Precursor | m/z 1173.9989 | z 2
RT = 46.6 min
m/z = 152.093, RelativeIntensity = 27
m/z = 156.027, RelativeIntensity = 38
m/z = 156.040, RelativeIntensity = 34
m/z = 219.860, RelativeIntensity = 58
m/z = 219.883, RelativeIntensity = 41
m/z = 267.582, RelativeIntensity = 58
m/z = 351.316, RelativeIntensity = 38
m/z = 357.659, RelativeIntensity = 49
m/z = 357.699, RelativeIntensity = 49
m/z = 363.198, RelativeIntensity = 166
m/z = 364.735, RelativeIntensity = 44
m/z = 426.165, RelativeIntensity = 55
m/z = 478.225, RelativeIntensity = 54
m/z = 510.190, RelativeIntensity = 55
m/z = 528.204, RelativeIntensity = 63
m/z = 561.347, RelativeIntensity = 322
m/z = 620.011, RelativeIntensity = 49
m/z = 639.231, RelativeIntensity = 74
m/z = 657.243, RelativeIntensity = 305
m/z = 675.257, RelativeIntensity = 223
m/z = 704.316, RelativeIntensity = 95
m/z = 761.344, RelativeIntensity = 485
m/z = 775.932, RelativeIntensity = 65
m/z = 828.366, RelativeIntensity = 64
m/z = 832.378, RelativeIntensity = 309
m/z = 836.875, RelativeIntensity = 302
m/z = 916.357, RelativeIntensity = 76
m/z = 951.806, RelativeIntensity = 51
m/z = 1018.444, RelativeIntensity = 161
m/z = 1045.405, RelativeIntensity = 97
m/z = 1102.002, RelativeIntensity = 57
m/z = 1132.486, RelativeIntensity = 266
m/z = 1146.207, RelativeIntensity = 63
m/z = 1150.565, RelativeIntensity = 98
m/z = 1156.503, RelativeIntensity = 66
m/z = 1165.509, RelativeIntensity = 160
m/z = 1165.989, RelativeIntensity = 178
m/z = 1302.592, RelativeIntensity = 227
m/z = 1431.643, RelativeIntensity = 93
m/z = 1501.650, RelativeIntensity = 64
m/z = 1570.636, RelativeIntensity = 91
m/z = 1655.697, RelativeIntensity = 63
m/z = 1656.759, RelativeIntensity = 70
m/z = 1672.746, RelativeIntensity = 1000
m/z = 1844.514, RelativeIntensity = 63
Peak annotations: 363.198 y3 +STR | 478.225 y4 +D | 704.316 y6 +PE | 761.344 y7 +G | 832.378 y8 +A | 1018.444 y10 +GE | 1132.486 y11 +N | 1302.592 y13 +GL | 1431.643 y14 +Q(+0.98) | 1672.746 y17 +PGS | 836.875 y17++ | 675.257 b8 | 916.357 b11 +PGS | 1045.405 b12 +Q(+0.98) | 1501.650 y15-NH3 | 828.366 y17-NH3++ | 528.204 b7-H2O | 657.243 b8-H2O
Sequences that fit:
* SGGGTGEEPGSQ(+0.98)GLNGEAGPEDSTR (0.90)
Modified residues: deamidation on Q12
Formula: C91H143N29O44
Bond coverage: 10 of 24
Protein: Protein phosphatase 1G (PPM1G, O15355)

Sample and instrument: The sample was taken from Homo sapiens. Cleaved with trypsin. Precursor fragmentation: HCD.